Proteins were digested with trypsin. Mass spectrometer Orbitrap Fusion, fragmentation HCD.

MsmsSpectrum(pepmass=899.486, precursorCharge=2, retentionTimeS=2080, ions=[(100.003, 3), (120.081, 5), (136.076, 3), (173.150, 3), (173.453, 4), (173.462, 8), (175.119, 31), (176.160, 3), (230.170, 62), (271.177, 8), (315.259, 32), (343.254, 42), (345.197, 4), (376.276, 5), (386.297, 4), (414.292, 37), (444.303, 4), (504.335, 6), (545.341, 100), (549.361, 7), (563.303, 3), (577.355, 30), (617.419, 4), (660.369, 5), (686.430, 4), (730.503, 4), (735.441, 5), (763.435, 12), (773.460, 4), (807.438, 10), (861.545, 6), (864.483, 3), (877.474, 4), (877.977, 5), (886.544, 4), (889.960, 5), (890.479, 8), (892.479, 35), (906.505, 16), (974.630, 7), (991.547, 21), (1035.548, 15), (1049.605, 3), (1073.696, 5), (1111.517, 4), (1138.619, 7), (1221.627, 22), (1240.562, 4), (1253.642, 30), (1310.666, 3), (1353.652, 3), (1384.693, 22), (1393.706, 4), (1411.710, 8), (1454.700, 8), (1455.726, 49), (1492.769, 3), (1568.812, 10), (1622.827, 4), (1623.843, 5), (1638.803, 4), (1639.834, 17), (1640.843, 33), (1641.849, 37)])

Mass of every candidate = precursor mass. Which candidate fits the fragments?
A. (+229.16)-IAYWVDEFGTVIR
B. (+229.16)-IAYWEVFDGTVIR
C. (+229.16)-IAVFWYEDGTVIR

Answer: B, (+229.16)-IAYWEVFDGTVIR. Matched b and y ion counts: 14 for A, 19 for B and 12 for C.

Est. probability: 0.90
Peak assignments: {"y(5)+": 545.341, "whole tag": 230.170, "y(12)+": 1455.726, "b(1)+": 343.254, "b(2)+": 414.292, "b(5)+": 892.479, "a(1)+": 315.259, "y(1)+": 175.119, "b(3)+": 577.355, "b(8)+": 1253.642, "y(11)+": 1384.693, "y(10)+": 1221.627, "b(6)+": 991.547, "y(8)+": 906.505, "y(9)+": 1035.548, "b(4)+": 763.435, "y(7)+": 807.438, "b(10)+": 1411.710, "parent-H2O++": 890.479, "y(2)-NH3+": 271.177, "a(3)+": 549.361, "b(7)+": 1138.619, "a(4)+": 735.441, "y(6)+": 660.369, "imm F": 120.081, "a(2)+": 386.297, "b(10)-H2O+": 1393.706, "b(9)+": 1310.666, "a(5)+": 864.483, "imm Y": 136.076, "b(11)-H2O+": 1492.769}
Likely interfering peptide: (+229.16)-LTLESLYQAVC(+57.02)DR (2+, m/z 898.97): b(2)+ 444.303, b(4)+ 686.430, b(5)+ 773.460, b(6)+ 886.544, b(7)+ 1049.605, y(9)+ 1111.517, y(10)+ 1240.562, y(11)+ 1353.652, y(12)+ 1454.700, b(12)+ 1622.827